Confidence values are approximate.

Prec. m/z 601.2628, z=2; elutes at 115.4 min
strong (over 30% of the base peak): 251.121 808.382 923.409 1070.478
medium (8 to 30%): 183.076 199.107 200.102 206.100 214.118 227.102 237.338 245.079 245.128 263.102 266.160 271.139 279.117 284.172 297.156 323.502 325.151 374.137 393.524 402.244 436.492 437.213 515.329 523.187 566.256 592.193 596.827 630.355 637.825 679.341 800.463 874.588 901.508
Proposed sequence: MFDEIEFDR
Estimated confidence: high, 99%
PTMs: none
Calculated mass: 1200.5121 Da
Explained intensity: 48%
Cleavages seen: 6 of 8
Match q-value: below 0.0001
Species: Chlorobaculum tepidum
Precursor neutral mass: 1200.511 Da
Identified fragments: 245.079 (int DE) | 251.121 (a2) | 263.102 (int FD) | 279.117 (b2) | 437.213 (y3) | 523.187 (b4) | 566.256 (y4) | 679.341 (y5) | 808.382 (y6) | 923.409 (y7) | 1070.478 (y8)

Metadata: Derived from Chlorobaculum tepidum TLS. Experimental condition: material: whole cell lysate; time: 40 hours post incubation. Digestion enzyme: trypsin. Fragmented using HCD.